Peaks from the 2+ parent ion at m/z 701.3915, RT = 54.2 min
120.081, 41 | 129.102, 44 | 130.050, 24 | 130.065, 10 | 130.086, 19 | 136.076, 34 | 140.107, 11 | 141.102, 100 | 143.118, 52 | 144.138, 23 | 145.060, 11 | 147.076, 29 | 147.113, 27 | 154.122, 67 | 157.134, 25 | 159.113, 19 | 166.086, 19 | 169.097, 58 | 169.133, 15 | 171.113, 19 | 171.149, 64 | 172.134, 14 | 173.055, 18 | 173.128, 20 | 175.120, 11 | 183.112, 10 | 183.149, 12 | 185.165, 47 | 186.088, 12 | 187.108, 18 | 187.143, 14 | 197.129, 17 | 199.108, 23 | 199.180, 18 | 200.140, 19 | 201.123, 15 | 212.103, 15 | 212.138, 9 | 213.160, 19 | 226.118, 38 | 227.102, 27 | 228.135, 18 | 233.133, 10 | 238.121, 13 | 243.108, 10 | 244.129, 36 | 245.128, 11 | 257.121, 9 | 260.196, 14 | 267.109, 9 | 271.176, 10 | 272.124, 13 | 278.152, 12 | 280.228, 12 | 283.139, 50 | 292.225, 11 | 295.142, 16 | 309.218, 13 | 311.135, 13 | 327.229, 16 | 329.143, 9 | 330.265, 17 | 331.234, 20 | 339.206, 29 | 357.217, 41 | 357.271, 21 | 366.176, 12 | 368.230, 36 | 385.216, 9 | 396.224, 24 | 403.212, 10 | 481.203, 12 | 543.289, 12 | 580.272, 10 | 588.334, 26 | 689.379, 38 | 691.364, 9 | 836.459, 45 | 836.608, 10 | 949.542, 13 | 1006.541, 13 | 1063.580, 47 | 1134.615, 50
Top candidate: GIPAGGLFTGAEAIK (confidence 50%); else GIPAGGIFTGAEAIK (confidence 50%)
The sequence fits with Ile and with Leu.
Assignments (best match): 147.113 is y(1), 260.196 is y(2), 331.234 is y(3), 588.334 is y(6), 689.379 is y(7), 836.459 is y(8), 949.542 is y(9), 1063.580 is y(11), 1134.615 is y(12), 171.113 is b(2), 339.206 is b(4), 396.224 is b(5), 129.102 is y(1)-H2O, 130.086 is y(1)-NH3, 143.118 is a(2), 368.230 is a(5), 186.088 is internal AGG, 226.118 is internal PAG, 228.135 is internal GGL, 272.124 is internal AEA, 283.139 is internal PAGG, 329.143 is internal GAEA, 543.289 is internal PAGGLF, 120.081 is F immonium

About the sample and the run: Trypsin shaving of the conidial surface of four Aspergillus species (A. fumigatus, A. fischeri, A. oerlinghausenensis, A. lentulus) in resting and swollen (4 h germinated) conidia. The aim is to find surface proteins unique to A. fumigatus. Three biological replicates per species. Sample details: material: conidial surface peptides (trypsin shaving); medium: potato dextrose agar. The digest was prepared with trypsin. The instrument used was Q Exactive HF.